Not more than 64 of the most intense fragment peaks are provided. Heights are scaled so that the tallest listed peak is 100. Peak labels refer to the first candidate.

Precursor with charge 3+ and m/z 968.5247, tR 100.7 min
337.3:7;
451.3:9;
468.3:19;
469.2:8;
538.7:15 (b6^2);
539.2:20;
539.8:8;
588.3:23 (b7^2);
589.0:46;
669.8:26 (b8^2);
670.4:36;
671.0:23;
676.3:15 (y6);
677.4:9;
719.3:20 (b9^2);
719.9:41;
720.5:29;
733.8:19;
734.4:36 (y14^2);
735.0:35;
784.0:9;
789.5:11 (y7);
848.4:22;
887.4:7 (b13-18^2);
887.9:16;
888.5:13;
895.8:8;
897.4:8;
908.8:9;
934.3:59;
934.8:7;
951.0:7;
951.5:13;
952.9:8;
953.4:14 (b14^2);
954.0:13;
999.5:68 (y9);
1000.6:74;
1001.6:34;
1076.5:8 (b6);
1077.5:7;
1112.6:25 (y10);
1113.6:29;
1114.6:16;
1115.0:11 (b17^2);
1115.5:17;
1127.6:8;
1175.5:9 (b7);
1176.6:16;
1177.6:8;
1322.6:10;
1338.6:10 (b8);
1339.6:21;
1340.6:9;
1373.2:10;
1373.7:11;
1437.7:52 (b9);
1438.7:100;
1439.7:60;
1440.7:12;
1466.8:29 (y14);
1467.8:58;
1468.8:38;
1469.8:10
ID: [TMTpro]-VQDWNEVYVPGSLLPIISQQASR
Assignment confidence: 90%
Elemental formula: C125[13C]7H208N32[15N]2O39; Calculated monoisotopic mass: 2902.5513 Da; Error: +0.3 ppm; Explained intensity: 27%; Bonds covered: 8 of 22; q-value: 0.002; Species: Streptomyces formicae

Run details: Derived from Streptomyces formicae. Sample details: material: whole-cell biomass; medium: SFM agar; time: 5 days growth. Enzyme: trypsin. MS2 spectra: CID, acquired on Orbitrap Eclipse. Expect fragment mass errors of up to 0.5 m/z.